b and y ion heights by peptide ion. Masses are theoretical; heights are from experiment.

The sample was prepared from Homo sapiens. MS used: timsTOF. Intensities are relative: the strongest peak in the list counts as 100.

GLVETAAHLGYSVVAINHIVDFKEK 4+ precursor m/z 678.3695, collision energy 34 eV
- [551.319, 78.2] y4
- [621.846, 100.0] y10++
- [649.841, 96.5] b13++
- [657.364, 93.1] y11++
- [666.346, 62.1] y5
- [706.898, 82.8] y12++
- [765.414, 79.3] y6
- [878.498, 89.6] y7
- [881.480, 41.4] y15++
- [966.533, 73.6] y17++
- [1035.062, 75.9] y18++
- [1080.576, 46.0] b21++
- [1112.573, 63.2] b11
- [1156.624, 68.9] y21++
- [1298.674, 41.4] b13
- [1313.721, 74.7] y11
- [1412.790, 71.2] y12

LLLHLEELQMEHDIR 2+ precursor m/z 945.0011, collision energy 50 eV
- [288.203, 58.5] y2
- [477.318, 100.0] b4
- [540.289, 74.6] y4
- [590.402, 48.3] b5
- [669.331, 50.8] y5
- [800.372, 81.3] y6
- [848.488, 9.3] b7
- [928.431, 50.8] y7
- [1041.515, 33.1] y8
- [1089.630, 58.5] b9
- [1299.600, 21.2] y10
- [1601.799, 18.6] b13

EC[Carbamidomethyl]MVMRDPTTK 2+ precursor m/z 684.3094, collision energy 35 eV
- [248.160, 66.1] y2
- [349.208, 60.5] y3
- [421.121, 77.1] b3
- [446.261, 70.7] y4
- [561.288, 100.0] y5
- [807.331, 22.9] b6
- [848.429, 48.6] y7
- [922.358, 86.2] b7
- [947.498, 57.8] y8
- [1078.538, 52.3] y9
- [1120.458, 44.9] b9
- [1221.506, 54.2] b10

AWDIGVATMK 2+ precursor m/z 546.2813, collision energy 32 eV
- [258.124, 46.2] b2
- [278.153, 53.0] y2
- [373.151, 26.1] b3
- [379.201, 35.4] y3
- [450.238, 30.9] y4
- [486.235, 31.3] b4
- [549.307, 13.3] y5
- [606.328, 100.0] y6
- [719.412, 16.1] y7
- [834.439, 59.4] y8
- [1020.518, 11.6] y9

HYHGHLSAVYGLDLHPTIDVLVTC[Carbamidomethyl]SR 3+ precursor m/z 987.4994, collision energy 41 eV
- [438.188, 46.7] b3
- [630.834, 53.3] y11++
- [725.847, 100.0] b13++
- [745.353, 29.5] b6
- [755.906, 64.7] y13++
- [782.389, 96.2] b14++
- [813.419, 31.4] y14++
- [1165.554, 40.0] b10
- [1260.662, 51.4] y11

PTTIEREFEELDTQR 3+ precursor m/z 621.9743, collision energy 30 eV
- [303.178, 46.0] y2
- [404.225, 25.8] y3
- [487.751, 71.8] b8++
- [519.249, 28.2] y8++
- [519.252, 33.8] y4
- [616.793, 24.4] b10++
- [632.336, 9.9] y5
- [661.820, 56.8] y10++
- [726.342, 24.4] y11++
- [730.849, 61.0] b12++
- [761.379, 22.5] y6
- [782.884, 31.9] y12++
- [833.408, 51.2] y13++
- [883.931, 100.0] y14++
- [890.421, 35.7] y7
- [1037.490, 39.4] y8

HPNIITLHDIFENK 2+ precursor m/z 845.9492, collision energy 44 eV
- [537.267, 90.7] y4
- [575.330, 100.0] b5
- [765.378, 65.3] y6
- [902.437, 74.7] y7
- [1116.568, 37.3] y9
- [1154.632, 30.7] b10

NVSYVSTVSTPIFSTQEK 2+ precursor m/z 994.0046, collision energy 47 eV
- [276.155, 78.6] y2
- [464.214, 100.0] b4
- [505.262, 77.5] y4
- [563.282, 49.0] b5
- [592.294, 36.7] y5
- [650.314, 67.3] b6
- [739.362, 26.5] y6
- [850.430, 20.4] b8
- [949.499, 65.3] y8
- [1050.547, 32.6] y9
- [1137.579, 91.8] y10
- [1236.647, 50.0] y11
- [1337.695, 46.9] y12
- [1424.727, 12.2] y13

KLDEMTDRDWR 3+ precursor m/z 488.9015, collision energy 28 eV
- [242.186, 14.0] b2
- [316.667, 10.8] y4++
- [361.198, 100.0] y2
- [374.180, 19.6] y5++
- [476.225, 15.0] y3
- [486.256, 9.8] b4
- [490.224, 22.6] y7++
- [552.753, 9.2] b9++
- [554.746, 29.2] y8++
- [612.259, 73.0] y9++
- [632.326, 4.2] y4
- [668.801, 90.4] y10++
- [718.344, 11.8] b6
- [833.371, 19.6] b7
- [1104.499, 11.8] b9